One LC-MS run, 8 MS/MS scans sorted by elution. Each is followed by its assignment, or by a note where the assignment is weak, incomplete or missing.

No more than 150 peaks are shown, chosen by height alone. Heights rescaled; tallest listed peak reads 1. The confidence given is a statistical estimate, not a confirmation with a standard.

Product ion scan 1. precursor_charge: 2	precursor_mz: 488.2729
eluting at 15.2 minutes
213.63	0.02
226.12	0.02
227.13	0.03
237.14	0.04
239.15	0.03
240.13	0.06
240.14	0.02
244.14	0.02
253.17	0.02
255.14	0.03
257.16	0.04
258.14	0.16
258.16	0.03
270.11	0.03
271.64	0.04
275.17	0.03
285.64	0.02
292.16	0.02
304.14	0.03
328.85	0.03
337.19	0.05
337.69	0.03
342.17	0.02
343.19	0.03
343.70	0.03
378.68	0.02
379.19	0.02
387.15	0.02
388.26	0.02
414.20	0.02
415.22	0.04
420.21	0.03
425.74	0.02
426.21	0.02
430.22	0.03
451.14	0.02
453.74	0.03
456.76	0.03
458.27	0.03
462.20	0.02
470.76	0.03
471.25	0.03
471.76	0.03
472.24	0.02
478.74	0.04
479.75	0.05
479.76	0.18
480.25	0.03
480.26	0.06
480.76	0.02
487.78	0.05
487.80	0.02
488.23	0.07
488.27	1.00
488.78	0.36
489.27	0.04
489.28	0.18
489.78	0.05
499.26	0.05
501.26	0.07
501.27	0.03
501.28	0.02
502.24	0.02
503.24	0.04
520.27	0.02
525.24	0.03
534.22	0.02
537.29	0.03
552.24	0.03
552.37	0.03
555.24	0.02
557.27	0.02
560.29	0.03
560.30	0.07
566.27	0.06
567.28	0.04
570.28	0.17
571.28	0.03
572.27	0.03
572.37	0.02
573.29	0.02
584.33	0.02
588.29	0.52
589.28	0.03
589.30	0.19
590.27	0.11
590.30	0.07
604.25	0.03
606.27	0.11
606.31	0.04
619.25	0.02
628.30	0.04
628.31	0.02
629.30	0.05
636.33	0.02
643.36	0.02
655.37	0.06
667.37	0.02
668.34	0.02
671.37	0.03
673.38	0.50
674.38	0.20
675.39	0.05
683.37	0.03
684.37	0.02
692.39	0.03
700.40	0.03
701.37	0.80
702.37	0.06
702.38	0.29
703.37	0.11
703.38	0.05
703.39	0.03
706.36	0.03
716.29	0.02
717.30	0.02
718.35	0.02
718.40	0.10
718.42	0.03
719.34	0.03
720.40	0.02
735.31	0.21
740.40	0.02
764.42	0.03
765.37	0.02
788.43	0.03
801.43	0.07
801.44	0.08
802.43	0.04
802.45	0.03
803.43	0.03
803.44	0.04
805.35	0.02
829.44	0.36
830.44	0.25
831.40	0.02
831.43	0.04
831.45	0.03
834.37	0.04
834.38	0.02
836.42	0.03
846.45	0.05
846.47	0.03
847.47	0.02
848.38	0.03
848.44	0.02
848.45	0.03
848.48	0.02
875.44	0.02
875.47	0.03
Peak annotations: 253.17: b2-NH3; 258.14: y2-NH3; 275.17: y2; 285.64: b5-H2O++; 388.26: y3; 415.22: b7++; 430.22: b3; 458.27: y4-NH3; 479.76: precursor-NH3++; 480.26: precursor-NH3++ M+1; 480.76: precursor-NH3++ M+2; 488.27: precursor++; 488.78: precursor++ M+1; 489.28: precursor++ M+2; 489.78: precursor++ M+3; 501.26: b4; 560.30: a5; 570.28: b5-H2O; 588.29: b5; 589.30: b5 M+1; 590.30: b5 M+2; 673.38: a6; 674.38: a6 M+1; 675.39: a6 M+2; 683.37: b6-H2O; 701.37: b6; 702.38: b6 M+1; 703.38: b6 M+2; 703.39: b6 M+2; 706.36: y6; 801.44: a7; 802.45: a7 M+1; 829.44: b7; 830.44: b7 M+1; 831.43: b7 M+2; 831.45: b7 M+2
Rank 1: LRC[+57.0215]ASIQK
Conf.: likely
Measured neutral mass: 974.531 Da

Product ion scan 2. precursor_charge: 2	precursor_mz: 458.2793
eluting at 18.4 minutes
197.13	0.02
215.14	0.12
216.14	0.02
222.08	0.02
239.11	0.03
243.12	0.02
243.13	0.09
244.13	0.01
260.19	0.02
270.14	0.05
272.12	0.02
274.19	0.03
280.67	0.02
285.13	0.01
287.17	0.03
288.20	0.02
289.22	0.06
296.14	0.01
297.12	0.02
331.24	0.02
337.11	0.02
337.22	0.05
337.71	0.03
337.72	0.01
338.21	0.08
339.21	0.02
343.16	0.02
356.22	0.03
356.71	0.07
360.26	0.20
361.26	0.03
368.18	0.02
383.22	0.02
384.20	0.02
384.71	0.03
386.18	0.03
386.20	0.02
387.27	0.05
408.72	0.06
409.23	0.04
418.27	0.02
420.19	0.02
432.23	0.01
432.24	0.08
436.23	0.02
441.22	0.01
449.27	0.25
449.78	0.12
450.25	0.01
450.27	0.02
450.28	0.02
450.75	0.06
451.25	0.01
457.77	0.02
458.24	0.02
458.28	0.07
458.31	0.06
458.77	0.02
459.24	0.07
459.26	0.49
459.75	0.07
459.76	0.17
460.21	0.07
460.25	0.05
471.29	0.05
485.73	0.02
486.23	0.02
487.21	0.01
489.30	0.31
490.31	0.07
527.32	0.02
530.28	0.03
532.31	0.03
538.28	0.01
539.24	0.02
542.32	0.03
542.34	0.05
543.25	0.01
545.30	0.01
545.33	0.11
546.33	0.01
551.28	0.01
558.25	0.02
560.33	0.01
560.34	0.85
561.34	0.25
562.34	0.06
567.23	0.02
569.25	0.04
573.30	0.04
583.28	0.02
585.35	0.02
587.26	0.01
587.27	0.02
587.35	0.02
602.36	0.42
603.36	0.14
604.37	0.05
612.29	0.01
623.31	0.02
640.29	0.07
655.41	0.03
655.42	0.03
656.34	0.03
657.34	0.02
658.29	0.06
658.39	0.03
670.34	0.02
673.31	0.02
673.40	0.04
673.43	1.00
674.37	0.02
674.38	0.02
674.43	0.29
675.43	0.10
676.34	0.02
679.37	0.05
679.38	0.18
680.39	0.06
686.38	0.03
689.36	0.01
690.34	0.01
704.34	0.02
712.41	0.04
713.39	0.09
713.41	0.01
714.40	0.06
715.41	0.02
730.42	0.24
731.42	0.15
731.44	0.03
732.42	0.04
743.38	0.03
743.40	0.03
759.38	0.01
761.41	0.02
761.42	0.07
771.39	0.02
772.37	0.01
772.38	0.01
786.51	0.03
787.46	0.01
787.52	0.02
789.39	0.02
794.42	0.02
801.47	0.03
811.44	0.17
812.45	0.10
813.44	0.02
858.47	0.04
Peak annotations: 215.14: a2; 216.14: a2 M+1; 243.13: b2; 244.13: b2 M+1; 260.19: y2; 280.67: y5++; 337.22: y6++; 337.72: y6++ M+1; 338.21: b3-H2O; 339.21: b3-H2O M+1; 356.22: b3; 449.27: precursor-H2O++; 449.78: precursor-H2O++ M+1; 450.28: precursor-H2O++ M+2; 458.28: precursor++; 471.29: y4-H2O; 489.30: y4; 490.31: y4 M+1; 538.28: b5-NH3; 542.32: y5-H2O; 560.34: y5; 561.34: y5 M+1; 562.34: y5 M+2; 655.42: y6-H2O; 673.43: y6; 674.43: y6 M+1; 675.43: y6 M+2; 786.51: y7; 787.52: y7 M+1
Rank 1: EILAQTLK
Conf.: toss-up
Measured neutral mass: 914.544 Da

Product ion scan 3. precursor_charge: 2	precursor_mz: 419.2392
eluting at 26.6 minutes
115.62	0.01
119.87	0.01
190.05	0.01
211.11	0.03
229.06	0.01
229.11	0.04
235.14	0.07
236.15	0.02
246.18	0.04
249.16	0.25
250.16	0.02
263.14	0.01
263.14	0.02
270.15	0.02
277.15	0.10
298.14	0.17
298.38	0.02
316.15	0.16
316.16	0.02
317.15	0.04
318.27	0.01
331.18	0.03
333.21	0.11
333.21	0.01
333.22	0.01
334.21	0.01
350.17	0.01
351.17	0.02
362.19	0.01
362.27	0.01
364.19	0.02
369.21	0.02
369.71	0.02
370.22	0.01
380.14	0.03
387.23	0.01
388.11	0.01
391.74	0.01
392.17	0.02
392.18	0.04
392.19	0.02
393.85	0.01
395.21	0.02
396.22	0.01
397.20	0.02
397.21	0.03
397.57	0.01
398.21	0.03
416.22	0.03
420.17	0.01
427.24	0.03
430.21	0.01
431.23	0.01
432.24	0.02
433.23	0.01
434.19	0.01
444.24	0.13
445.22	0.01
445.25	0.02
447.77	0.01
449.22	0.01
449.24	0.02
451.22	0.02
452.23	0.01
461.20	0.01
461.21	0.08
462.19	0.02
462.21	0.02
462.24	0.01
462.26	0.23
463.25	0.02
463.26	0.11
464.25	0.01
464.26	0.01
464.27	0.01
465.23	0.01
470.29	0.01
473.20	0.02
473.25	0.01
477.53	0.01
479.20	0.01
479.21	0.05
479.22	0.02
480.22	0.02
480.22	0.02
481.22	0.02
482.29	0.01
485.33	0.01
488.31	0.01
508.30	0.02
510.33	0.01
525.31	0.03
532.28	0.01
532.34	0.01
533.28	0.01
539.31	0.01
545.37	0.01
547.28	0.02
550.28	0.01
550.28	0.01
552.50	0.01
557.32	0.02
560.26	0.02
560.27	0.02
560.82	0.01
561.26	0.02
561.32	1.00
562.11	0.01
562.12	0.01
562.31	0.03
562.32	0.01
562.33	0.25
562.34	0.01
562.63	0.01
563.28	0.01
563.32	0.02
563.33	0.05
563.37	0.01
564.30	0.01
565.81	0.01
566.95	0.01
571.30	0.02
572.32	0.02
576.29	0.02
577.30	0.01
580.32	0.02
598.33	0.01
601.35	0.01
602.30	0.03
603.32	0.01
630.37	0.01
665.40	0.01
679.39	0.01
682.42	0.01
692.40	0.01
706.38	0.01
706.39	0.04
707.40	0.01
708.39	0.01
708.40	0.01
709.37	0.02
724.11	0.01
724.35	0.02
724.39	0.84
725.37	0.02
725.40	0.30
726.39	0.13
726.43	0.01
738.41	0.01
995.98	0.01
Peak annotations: 246.18: y2; 249.16: a2; 250.16: a2 M+1; 263.14: int. YV; 277.15: b2; 316.15: int. VES; 317.15: int. VES M+1; 333.21: y3; 392.18: int. YVE; 444.24: y4-H2O; 445.22: y4-NH3; 445.25: y4-H2O M+1; 462.26: y4; 479.21: int. YVES; 480.22: int. YVES M+1; 561.32: y5; 706.38: y6-H2O; 724.39: y6; 725.40: y6 M+1; 726.39: y6 M+2
Rank 1: LYVESVK
Conf.: likely
Measured neutral mass: 836.464 Da

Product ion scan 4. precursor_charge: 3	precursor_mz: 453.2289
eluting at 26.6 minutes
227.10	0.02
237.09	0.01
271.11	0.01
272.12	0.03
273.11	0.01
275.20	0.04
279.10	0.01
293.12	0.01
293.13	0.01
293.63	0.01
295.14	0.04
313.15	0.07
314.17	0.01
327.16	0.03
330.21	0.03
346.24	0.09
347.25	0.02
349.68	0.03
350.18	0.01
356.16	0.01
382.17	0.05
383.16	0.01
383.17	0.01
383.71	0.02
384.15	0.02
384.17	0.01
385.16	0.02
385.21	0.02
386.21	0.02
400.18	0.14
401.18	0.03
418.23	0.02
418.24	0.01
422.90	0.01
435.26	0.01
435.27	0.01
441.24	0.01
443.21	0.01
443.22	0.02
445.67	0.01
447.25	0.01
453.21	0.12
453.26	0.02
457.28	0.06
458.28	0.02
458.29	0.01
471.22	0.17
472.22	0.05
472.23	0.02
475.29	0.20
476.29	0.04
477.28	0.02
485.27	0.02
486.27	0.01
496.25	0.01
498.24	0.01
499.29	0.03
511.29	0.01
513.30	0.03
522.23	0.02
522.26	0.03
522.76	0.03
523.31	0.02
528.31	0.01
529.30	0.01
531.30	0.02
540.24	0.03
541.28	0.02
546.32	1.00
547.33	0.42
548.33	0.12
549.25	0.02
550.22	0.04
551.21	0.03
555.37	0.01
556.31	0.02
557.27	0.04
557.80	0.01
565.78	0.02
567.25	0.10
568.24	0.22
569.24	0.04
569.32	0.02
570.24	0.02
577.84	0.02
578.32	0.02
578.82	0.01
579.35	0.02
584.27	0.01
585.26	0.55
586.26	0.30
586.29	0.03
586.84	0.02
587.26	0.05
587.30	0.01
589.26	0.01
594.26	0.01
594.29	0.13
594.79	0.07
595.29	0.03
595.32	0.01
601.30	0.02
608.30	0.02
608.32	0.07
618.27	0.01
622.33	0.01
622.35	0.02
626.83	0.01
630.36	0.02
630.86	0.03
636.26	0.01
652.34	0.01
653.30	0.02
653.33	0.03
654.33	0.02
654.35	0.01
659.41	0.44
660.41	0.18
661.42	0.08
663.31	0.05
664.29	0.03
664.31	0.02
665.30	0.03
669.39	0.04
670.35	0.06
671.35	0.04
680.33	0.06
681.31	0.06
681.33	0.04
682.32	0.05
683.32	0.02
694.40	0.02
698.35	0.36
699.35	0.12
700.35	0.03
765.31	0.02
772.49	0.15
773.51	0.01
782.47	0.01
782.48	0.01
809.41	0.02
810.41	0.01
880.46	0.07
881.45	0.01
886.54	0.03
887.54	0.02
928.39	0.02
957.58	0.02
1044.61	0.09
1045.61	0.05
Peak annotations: 522.26: y8++; 522.76: y8++ M+1; 557.27: y9-NH3++; 565.78: y9++; 579.35: y4; 594.29: y10++; 594.79: y10++ M+1; 595.29: y10++ M+2; 664.29: b7; 694.40: y5; 809.41: y6; 810.41: y6 M+1; 880.46: y7
Rank 1: AVGSYADDRYIK
Conf.: likely
Measured neutral mass: 1356.665 Da

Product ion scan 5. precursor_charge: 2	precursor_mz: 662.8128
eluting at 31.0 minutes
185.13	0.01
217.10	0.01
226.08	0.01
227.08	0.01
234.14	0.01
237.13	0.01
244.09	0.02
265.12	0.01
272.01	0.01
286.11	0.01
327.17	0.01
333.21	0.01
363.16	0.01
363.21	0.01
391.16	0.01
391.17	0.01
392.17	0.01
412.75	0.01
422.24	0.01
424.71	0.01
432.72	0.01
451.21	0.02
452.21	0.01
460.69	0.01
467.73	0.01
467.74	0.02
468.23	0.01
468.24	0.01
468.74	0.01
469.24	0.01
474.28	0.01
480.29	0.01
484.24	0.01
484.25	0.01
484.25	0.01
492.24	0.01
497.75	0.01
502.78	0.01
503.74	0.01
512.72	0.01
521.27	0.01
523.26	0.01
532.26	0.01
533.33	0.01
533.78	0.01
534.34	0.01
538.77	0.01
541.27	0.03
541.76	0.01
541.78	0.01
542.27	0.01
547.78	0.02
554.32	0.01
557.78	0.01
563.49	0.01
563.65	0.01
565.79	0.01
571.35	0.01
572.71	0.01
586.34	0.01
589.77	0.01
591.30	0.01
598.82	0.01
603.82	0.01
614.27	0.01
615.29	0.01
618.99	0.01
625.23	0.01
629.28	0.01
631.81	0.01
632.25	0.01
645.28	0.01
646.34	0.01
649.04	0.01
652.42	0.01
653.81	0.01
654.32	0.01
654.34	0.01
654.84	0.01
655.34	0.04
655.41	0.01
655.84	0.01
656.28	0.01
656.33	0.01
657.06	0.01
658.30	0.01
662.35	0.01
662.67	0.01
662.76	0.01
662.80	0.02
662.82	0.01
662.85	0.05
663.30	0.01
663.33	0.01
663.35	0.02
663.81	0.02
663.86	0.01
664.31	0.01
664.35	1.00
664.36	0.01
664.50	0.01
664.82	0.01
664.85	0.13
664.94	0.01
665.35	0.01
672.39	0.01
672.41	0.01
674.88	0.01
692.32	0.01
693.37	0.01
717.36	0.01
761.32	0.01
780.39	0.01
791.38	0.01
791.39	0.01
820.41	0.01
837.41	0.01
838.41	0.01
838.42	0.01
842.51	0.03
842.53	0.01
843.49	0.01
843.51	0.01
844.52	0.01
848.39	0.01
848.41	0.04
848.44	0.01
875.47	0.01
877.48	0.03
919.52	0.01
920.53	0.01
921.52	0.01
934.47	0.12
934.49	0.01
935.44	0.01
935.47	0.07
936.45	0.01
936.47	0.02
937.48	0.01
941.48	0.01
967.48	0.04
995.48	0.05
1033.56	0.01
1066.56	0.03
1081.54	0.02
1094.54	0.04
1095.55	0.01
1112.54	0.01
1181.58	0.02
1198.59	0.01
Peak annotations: 244.09: b2; 363.16: a3; 391.16: b3; 467.74: y9++; 468.24: y9++ M+1; 532.26: y10-H2O++; 533.33: y5; 541.27: y10++; 541.78: y10++ M+1; 653.81: precursor-H2O++; 662.82: precursor++; 693.37: y6; 780.39: y7; 837.41: y8; 838.42: y8 M+1; 934.47: y9; 935.47: y9 M+1; 936.47: y9 M+2; 937.48: y9 M+3; 1081.54: y10
Rank 1: NEFPGSC[+57.0215]TTLAK
Conf.: likely
Measured neutral mass: 1323.611 Da

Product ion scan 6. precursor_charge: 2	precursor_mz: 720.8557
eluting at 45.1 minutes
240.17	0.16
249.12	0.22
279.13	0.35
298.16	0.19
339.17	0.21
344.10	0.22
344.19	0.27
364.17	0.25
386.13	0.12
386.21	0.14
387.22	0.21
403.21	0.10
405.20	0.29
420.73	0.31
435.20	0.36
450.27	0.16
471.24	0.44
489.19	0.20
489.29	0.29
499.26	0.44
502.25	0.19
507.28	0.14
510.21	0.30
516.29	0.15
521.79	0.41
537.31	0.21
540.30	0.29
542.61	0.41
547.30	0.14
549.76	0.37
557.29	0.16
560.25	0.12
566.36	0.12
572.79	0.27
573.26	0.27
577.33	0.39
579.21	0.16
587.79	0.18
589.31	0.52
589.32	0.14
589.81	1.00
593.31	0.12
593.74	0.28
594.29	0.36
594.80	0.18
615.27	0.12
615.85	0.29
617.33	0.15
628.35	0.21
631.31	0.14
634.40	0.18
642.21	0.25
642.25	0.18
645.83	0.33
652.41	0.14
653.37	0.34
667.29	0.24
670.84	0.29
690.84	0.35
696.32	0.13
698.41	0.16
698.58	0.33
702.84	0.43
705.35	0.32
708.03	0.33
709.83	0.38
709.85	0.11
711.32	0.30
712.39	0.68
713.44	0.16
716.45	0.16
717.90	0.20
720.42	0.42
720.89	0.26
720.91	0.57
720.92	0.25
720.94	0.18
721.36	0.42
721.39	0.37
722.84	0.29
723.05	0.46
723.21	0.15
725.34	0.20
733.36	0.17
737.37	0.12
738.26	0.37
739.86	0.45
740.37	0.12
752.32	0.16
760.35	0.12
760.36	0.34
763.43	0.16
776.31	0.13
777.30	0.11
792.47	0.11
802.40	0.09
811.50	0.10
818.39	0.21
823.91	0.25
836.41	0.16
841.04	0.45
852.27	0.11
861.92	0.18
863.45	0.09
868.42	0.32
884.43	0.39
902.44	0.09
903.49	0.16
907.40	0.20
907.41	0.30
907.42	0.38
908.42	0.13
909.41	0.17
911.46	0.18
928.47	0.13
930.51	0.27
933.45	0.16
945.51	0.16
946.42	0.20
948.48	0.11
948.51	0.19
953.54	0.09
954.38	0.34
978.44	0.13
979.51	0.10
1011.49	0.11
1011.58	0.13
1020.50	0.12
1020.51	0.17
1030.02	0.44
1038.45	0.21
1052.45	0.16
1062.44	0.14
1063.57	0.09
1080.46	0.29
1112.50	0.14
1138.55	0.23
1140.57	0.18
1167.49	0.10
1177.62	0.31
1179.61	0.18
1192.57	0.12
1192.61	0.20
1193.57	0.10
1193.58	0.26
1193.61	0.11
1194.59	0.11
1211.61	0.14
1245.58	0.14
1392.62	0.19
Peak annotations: 249.12: b2; 403.21: b4-H2O; 502.25: y4; 516.29: b5-H2O; 587.79: y10-H2O++; 631.31: y5; 760.36: y6; 907.42: y7; 908.42: y7 M+1; 1020.51: y8; 1192.61: y10; 1193.61: y10 M+1
Rank 1: FTATIFEETEPR
Conf.: toss-up
Measured neutral mass: 1439.697 Da

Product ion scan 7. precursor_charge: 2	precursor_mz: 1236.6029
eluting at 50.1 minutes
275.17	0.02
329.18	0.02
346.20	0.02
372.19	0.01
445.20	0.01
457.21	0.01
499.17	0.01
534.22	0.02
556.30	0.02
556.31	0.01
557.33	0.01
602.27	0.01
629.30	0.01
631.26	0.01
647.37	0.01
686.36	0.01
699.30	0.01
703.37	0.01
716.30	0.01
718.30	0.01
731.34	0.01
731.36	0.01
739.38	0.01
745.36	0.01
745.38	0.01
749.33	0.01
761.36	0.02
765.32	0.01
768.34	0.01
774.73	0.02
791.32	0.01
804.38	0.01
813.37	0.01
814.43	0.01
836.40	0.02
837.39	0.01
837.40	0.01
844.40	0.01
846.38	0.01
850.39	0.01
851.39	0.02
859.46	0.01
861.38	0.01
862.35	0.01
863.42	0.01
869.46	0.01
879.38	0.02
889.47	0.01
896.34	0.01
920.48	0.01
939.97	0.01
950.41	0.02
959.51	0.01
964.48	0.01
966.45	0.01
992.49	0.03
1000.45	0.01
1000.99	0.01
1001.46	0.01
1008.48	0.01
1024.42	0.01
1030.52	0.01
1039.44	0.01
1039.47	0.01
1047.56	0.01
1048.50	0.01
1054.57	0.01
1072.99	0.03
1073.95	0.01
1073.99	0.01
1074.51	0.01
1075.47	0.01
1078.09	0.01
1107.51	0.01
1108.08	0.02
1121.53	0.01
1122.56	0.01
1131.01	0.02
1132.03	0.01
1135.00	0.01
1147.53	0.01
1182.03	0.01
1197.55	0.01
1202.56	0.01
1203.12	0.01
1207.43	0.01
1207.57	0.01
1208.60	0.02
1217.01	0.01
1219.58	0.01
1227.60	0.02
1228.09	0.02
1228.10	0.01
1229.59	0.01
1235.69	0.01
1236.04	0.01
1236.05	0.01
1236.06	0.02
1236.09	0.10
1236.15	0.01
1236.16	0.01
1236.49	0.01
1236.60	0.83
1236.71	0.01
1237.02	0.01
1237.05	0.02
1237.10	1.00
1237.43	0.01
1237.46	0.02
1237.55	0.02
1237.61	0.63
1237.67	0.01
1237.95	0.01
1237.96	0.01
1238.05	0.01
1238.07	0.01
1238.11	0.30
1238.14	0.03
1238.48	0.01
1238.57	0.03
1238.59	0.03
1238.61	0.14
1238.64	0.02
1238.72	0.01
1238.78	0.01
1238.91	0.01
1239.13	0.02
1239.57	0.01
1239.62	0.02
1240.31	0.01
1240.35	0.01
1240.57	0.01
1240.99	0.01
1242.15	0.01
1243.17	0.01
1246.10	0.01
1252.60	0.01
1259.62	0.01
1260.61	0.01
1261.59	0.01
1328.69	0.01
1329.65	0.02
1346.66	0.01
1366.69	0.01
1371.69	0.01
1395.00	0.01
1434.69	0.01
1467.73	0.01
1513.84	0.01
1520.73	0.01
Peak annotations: -
Rank 1: unknown
Measured neutral mass: 2471.191 Da

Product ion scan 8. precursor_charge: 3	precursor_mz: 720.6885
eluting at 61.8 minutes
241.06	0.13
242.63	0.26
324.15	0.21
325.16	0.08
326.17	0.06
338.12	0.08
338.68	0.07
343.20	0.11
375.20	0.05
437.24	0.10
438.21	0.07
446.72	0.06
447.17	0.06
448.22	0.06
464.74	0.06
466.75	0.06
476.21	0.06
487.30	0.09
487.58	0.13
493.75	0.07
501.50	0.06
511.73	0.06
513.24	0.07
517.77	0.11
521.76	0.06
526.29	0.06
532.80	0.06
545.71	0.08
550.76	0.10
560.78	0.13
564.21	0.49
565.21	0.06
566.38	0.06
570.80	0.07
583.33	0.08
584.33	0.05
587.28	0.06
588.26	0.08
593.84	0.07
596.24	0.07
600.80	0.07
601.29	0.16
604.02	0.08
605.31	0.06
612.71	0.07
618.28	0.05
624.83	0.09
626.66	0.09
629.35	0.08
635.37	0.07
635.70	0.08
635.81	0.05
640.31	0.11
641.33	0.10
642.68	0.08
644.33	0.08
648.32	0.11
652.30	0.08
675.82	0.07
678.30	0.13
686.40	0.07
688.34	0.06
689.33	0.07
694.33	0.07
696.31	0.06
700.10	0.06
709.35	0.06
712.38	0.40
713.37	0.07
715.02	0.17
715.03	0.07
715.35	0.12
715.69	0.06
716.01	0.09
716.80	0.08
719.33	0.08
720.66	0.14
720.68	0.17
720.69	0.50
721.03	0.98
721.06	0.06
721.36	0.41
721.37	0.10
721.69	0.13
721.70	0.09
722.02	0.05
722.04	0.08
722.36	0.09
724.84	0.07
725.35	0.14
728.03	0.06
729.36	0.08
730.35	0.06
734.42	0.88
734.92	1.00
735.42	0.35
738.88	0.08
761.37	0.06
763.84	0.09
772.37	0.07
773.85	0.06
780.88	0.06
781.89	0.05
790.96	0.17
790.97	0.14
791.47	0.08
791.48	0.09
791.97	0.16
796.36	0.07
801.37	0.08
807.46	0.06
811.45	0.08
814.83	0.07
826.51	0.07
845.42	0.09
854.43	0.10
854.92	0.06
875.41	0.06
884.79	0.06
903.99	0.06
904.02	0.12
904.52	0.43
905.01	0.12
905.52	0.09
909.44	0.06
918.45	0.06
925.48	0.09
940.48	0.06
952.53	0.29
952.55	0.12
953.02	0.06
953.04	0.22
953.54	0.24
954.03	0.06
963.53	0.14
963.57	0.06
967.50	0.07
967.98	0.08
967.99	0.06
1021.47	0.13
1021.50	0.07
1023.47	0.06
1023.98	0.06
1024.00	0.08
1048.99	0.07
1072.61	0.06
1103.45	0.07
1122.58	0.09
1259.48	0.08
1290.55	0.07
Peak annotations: -
Rank 1: not identified
Measured neutral mass: 2159.044 Da

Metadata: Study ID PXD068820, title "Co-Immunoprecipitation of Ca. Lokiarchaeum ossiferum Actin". Species of origin: Candidatus Lokiarchaeum ossiferum. Sample details: material: formaldehyde-crosslinked cell lysate; treatment: IgG beads (control); extract: immunoprecipitation, on-bead digest. Digestion of the proteins employed trypsin. The instrument used was timsTOF HT.